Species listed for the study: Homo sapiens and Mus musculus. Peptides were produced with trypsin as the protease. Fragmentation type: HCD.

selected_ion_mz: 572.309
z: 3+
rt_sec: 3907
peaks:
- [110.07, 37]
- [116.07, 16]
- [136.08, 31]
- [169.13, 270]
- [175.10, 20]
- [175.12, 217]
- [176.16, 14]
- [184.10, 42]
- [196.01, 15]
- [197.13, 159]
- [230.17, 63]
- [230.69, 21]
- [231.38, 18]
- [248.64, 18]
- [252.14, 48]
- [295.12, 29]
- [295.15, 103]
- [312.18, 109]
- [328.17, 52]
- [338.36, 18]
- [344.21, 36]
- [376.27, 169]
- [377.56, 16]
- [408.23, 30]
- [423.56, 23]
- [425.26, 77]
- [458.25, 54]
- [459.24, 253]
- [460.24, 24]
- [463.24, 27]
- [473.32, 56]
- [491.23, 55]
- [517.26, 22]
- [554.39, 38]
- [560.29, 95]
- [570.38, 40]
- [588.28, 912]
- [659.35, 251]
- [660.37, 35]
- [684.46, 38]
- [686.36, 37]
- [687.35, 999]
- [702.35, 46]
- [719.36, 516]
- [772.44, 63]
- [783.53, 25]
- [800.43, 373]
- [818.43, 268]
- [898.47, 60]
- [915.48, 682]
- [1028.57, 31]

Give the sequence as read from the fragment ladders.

Neutral mass 1713.905 Da (precursor m/z 572.309, 3+).

y series | from C-terminus | start H2O + H+ (19.018):
y1 175.12: +156.10 = R
y2 312.18: +137.06 = H
y3 425.26: +113.08 = L/I
y5 719.36: +294.10 = a gap (could be F + M(+15.99), or M + Y, in either order)
y6 818.43: +99.07 = V
y7 915.48: +97.05 = P
y8 1028.57: +113.09 = L/I
From the final y ion to the full peptide (MH+): 686.34 = an unassigned stretch

b ions read from the N-terminal end; the starting point is a proton (1.007):
b1 344.21: +343.20 = N with the terminal +229.16
b2 459.24: +115.03 = D
b3 588.28: +129.04 = E
b4 687.35: +99.07 = V
b5 800.43: +113.08 = L/I

Reading, N- to C-terminus: [+229.1629]-NDEVLPV[294.10]LHR (unresolved stretches are given as masses). L = Leu or Ile.

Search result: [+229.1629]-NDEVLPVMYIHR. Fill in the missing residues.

294.10: MY, 294.104 by calculation
The whole peptide comes to 1713.908 Da, against 1713.905 measured.

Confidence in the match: 99%
Identified fragments: {"110.07": "H immonium", "136.08": "Y immonium", "169.13": "PV-CO internal", "175.12": "y1", "197.13": "PV internal", "230.17": "tag ion", "295.15": "y2-NH3", "312.18": "y2", "328.17": "PVM internal", "344.21": "b1", "408.23": "y3-NH3", "425.26": "y3", "458.25": "y7^2+", "459.24": "b2", "491.23": "PVMY internal", "560.29": "a3", "588.28": "b3", "659.35": "a4", "686.36": "y11^2+", "687.35": "b4", "719.36": "y5", "772.44": "a5", "800.43": "b5", "818.43": "y6", "898.47": "y7-NH3", "915.48": "y7", "1028.57": "y8"}